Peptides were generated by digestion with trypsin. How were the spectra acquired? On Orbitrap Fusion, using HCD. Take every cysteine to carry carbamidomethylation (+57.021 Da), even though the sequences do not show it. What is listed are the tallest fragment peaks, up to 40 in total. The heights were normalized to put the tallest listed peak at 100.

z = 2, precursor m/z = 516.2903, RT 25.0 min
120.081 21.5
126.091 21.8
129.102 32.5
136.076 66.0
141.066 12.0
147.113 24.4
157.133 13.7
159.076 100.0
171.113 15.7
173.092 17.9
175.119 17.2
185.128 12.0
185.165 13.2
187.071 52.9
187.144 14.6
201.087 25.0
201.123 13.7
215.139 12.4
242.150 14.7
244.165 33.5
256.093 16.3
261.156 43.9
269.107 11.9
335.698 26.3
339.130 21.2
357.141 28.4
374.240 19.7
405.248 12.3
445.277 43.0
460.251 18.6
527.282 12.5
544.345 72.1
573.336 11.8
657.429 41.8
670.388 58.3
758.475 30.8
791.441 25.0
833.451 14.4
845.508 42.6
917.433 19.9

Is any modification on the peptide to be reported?
Negative.

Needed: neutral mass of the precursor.
The neutral mass is 1030.566 Da, from (m/z − 1.00728) × 2.

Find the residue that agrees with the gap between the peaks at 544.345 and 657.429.
Gap 113.084: leucine or isoleucine (L/I), residue mass 113.084.

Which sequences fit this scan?
1. DASTIVAINK [0.99]

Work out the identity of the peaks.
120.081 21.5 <unknown>
126.091 21.8 <unknown>
129.102 32.5 <y1-H2O>
136.076 66.0 <unknown>
141.066 12.0 <unknown>
147.113 24.4 <y1>
157.133 13.7 <internal AI-CO>
159.076 100.0 <a2>
171.113 15.7 <internal VA>
173.092 17.9 <unknown>
175.119 17.2 <unknown>
185.128 12.0 <internal AI>
185.165 13.2 <unknown>
187.071 52.9 <b2>
187.144 14.6 <internal TI-CO>
201.087 25.0 <unknown>
201.123 13.7 <unknown>
215.139 12.4 <internal TI>
242.150 14.7 <unknown>
244.165 33.5 <unknown>
256.093 16.3 <b3-H2O>
261.156 43.9 <y2>
269.107 11.9 <unknown>
335.698 26.3 <unknown>
339.130 21.2 <unknown>
357.141 28.4 <b4-H2O>
374.240 19.7 <y3>
405.248 12.3 <unknown>
445.277 43.0 <y4>
460.251 18.6 <unknown>
527.282 12.5 <unknown>
544.345 72.1 <y5>
573.336 11.8 <unknown>
657.429 41.8 <y6>
670.388 58.3 <unknown>
758.475 30.8 <y7>
791.441 25.0 <unknown>
833.451 14.4 <unknown>
845.508 42.6 <y8>
917.433 19.9 <unknown>

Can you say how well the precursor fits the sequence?
Calculated m/z: 516.2902; error: +0.2 ppm.